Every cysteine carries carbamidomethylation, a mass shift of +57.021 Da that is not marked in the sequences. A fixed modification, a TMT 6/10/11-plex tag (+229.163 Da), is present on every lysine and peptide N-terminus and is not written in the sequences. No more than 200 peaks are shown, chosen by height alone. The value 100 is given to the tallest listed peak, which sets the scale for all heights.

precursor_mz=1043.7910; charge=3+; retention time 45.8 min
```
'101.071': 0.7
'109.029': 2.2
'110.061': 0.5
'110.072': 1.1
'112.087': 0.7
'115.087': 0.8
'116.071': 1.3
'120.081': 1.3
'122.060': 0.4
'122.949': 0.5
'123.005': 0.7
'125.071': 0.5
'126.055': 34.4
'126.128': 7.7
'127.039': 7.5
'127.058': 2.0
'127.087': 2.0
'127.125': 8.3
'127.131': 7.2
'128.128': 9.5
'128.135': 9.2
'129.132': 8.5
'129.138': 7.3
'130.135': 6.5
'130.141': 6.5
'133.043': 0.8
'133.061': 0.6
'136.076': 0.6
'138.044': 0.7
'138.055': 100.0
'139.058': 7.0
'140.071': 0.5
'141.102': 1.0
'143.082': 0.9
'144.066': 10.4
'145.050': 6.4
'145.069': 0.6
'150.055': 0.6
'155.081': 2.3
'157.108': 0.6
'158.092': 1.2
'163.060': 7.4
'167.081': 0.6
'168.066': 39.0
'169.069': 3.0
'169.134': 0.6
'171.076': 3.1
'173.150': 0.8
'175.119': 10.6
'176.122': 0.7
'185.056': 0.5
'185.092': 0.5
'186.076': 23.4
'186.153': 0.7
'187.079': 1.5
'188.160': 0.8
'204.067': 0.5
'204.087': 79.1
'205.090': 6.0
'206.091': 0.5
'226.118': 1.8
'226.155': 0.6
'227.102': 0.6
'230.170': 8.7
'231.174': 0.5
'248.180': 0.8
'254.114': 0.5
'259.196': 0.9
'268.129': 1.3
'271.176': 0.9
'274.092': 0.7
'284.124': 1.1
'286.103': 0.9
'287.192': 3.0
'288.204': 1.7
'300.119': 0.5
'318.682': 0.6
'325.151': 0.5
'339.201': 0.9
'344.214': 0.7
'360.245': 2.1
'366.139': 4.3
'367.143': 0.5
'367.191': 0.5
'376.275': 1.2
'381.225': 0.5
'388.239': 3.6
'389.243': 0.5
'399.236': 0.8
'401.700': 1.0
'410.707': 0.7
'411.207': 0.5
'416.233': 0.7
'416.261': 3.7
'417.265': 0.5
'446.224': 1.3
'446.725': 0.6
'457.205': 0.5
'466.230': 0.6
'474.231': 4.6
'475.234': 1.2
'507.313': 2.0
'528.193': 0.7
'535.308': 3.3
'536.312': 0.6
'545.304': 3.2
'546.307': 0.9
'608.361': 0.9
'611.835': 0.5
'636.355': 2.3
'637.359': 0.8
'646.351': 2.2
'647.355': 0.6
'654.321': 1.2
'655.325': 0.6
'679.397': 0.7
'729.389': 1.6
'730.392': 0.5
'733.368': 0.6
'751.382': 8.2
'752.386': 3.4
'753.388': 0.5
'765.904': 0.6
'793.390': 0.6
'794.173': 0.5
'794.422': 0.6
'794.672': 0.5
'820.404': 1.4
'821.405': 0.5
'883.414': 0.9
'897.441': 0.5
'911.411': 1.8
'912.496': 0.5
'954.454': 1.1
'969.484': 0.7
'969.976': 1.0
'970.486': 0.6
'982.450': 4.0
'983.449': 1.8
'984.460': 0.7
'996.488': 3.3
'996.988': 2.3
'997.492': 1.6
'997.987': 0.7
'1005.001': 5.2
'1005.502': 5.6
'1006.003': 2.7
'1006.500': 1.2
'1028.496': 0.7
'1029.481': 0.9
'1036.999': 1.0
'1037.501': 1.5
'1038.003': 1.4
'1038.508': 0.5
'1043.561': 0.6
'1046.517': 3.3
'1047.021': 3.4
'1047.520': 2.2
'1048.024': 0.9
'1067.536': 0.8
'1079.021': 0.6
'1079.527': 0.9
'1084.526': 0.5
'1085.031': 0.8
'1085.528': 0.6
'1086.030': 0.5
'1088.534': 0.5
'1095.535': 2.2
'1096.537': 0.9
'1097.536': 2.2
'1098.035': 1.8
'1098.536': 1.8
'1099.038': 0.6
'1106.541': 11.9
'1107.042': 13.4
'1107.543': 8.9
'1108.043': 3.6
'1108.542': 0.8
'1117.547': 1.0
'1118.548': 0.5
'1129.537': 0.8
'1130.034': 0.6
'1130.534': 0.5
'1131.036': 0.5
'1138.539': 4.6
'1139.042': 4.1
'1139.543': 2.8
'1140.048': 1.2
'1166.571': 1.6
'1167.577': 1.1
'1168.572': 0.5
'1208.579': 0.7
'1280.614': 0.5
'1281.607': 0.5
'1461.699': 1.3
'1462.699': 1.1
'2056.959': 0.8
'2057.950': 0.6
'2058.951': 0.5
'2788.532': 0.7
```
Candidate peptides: none found
Measured neutral mass: 3128.351 Da

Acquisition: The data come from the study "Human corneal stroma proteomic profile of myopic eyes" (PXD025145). The sample was prepared from Homo sapiens. Cross-sectional case-control study comparing the corneal stroma proteome of eyes with low versus high myopia, using lenticules removed during small incision lenticule extraction surgery. Nine eyes per group were pooled into three mixtures per group, labelled with TMT and analysed together in one multiplex split into fractions; key proteins were validated by PRM. The sample: run type: fraction series; material: corneal stroma tissue (surgical lenticule); clinical group: myopia; tmt channels: low myopia (3 pools) and high myopia (3 pools); fraction: fraction 5. The proteins had been digested by trypsin. The fragmentation method was HCD, and the measurements were made on Q Exactive.